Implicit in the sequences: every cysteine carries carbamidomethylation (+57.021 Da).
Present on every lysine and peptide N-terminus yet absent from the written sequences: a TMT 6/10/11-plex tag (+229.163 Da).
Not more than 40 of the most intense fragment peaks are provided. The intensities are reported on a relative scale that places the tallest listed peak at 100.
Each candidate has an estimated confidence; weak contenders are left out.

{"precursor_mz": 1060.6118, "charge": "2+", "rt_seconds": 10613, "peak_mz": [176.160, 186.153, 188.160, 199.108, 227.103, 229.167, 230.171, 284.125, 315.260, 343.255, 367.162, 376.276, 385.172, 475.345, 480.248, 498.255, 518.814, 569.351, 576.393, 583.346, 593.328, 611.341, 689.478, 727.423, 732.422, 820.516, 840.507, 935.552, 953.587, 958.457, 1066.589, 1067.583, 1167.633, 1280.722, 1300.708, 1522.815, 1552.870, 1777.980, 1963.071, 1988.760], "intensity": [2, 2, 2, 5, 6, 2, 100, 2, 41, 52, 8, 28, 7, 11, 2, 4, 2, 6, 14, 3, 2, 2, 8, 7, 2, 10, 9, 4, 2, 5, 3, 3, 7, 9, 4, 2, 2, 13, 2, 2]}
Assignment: IPEGTILTMDMLTVK
Assignment confidence: 99%
Molecular formula: C89[13C]8H168N18[15N]2O27S2
Bond coverage: 12 of 14
Neutral mass: 2119.209 Da
Order taken from the database: P2-E3, G4-T5
Peak assignments:
- 199.108: int. PE-CO
- 227.103: int. PE
- 230.171: tag ion
- 284.125: int. PEG
- 315.260: a1
- 343.255: b1
- 376.276: y1
- 385.172: int. PEGT
- 475.345: y2
- 498.255: int. PEGTI
- 569.351: b3
- 576.393: y3
- 611.341: int. PEGTIL
- 689.478: y4
- 727.423: b5
- 820.516: y5
- 840.507: b6
- 935.552: y6
- 953.587: b7
- 1066.589: y7
- 1067.583: y7 13C
- 1167.633: y8
- 1280.722: y9
- 1300.708: b10
- 1777.980: y14

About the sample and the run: Derived from Homo sapiens. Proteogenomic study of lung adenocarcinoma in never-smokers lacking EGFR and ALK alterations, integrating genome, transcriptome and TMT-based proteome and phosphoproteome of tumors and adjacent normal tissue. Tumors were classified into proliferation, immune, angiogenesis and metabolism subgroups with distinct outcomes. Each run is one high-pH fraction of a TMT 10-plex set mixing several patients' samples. Experimental condition: material: lung tissue; clinical group: never-smoker lung adenocarcinoma without EGFR or ALK alteration; extract: tryptic peptides, high-pH reversed-phase fraction, global proteome; fraction: 15. Cleaved with trypsin. Which instrument and fragmentation? Q Exactive and HCD.